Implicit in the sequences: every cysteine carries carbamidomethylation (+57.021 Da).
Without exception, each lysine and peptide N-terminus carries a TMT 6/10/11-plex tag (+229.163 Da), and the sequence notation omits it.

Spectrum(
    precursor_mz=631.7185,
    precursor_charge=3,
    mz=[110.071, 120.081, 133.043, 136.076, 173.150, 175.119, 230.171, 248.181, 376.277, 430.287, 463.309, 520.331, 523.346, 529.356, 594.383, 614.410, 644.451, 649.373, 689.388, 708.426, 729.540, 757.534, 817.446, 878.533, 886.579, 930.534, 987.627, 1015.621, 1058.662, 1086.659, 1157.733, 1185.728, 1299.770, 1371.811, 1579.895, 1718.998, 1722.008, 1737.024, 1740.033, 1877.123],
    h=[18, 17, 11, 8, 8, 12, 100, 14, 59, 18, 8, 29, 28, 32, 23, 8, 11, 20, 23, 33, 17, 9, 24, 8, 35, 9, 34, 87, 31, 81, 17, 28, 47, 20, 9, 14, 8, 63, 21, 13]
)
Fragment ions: 376.277 (y(1)); 523.346 (y(2)); 594.383 (y(3)); 708.426 (y(4)); 878.533 (y(6)); 644.451 (b(2)); 757.534 (b(3)); 886.579 (b(4)); 1015.621 (b(5)); 1086.659 (b(6)); 1185.728 (b(7)); 1299.770 (b(8)); 729.540 (a(3)); 987.627 (a(5)); 1058.662 (a(6)); 1157.733 (a(7)); 120.081 (imm. F); 230.171 (intact tag)
Top candidate: GKIEEAVNAFK [almost certain, 99%]
Formula: C78[13C]12H148N17[15N]3O23
Calculated mass: 1892.1340 Da
Explained intensity: 63%
From protein: Aspartyl/asparaginyl beta-hydroxylase (ASPH, Q12797)
Protein positions: 355-365
Neutral mass: 1892.134 Da
Order taken from the database: G1-K2

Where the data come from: Sampled organism(s): Homo sapiens. Sample conditions: strain: iPSC line with NKX2-1 GFP and SFTPC tdTomato reporters; material: iPSC-derived alveolar epithelial type 2 cells; genotype: doxycycline-inducible KRAS G12D in AAVS1; extract: whole proteome; tmt mix: doxycycline vs vehicle. Proteins were cut into peptides with trypsin. Tandem mass spectra were obtained on Q Exactive HF-X. These are deconvoluted peaks, so an ion of higher charge, the precursor included, can appear at its 1+ m/z.